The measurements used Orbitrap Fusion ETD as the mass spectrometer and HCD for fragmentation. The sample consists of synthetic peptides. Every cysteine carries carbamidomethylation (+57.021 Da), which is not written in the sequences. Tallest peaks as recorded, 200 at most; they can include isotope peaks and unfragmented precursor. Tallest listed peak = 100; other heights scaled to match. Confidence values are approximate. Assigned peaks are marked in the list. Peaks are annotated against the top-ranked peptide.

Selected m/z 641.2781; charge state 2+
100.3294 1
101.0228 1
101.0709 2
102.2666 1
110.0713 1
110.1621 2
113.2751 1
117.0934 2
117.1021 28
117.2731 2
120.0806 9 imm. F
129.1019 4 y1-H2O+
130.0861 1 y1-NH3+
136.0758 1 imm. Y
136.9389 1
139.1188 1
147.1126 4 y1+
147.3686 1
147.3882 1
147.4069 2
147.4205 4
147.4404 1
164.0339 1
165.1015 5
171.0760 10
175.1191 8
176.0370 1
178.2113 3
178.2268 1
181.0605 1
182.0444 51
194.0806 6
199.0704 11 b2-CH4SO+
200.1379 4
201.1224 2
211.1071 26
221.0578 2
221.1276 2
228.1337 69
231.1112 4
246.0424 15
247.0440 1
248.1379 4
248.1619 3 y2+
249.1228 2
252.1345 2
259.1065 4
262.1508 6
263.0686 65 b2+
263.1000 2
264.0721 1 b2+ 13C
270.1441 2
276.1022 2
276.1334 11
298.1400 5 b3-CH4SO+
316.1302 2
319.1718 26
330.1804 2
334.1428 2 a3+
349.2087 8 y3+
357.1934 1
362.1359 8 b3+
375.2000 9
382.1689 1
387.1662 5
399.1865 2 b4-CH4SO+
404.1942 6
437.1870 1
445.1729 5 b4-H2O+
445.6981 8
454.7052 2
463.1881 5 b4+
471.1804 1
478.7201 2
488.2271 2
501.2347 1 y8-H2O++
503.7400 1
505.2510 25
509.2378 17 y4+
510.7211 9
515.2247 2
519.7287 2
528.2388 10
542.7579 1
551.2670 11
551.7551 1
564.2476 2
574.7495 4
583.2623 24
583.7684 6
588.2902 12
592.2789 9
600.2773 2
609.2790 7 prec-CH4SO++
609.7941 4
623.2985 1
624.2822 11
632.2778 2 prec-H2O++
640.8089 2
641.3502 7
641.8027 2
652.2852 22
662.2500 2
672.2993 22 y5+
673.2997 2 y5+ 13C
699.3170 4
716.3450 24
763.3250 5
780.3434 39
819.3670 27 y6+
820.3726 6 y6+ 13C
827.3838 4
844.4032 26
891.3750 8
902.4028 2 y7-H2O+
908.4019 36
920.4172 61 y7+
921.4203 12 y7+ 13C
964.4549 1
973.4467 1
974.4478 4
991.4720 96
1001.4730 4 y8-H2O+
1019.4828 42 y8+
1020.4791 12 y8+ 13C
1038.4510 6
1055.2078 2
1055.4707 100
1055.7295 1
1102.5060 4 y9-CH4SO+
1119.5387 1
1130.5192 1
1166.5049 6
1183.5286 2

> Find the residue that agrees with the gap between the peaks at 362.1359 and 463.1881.
Observed 101.0522, residue mass 101.0477, matched to threonine (T).

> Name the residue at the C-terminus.
The residue is lysine (K).

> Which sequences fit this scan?
DM(ox)VTFYCTTK (0.99)
Likely co-fragmented peptide: VQFQQM(ox)WGSR (2+), giving 175.1191 is y1+ | 228.1337 is b2+ | 262.1508 is y2+ | 319.1718 is y3+ | 375.2000 is b3+ | 505.2510 is y4+ | 652.2852 is y5+ | 780.3434 is y6+ | 908.4019 is y7+ | 1055.4707 is y8+ | 1183.5286 is y9+